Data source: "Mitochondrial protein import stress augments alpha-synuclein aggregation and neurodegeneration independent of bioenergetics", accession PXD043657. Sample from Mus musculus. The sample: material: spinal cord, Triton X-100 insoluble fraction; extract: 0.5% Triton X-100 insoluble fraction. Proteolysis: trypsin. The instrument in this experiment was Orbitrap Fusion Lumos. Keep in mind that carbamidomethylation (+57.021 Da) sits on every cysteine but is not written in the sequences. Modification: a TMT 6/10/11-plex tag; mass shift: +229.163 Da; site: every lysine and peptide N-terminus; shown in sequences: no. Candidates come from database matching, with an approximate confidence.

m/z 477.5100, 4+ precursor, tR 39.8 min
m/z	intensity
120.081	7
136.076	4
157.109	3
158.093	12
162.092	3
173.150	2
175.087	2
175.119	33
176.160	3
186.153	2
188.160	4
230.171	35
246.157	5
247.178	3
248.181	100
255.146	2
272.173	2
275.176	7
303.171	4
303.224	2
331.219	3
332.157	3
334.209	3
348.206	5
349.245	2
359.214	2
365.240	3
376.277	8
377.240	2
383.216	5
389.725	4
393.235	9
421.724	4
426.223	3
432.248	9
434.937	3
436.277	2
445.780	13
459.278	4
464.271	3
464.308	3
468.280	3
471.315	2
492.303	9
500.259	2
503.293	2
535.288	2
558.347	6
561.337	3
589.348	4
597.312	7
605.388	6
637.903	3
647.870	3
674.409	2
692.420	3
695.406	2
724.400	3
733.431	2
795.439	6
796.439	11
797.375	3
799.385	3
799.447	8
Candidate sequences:
- LTNHM(ox)INLQPSHTR (99%)
Mods: oxidation on M5 | Monoisotopic mass: 1906.0046 Da | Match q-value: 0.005
Peak annotations: 175.119 -> y1; 500.259 -> y4; 597.312 -> y5; 558.347 -> b3; 695.406 -> b4; 348.206 -> b4(2+); 421.724 -> b5(2+); 535.288 -> b7(2+); 157.109 -> y1-H2O; 158.093 -> y1-NH3; 230.171 -> intact tag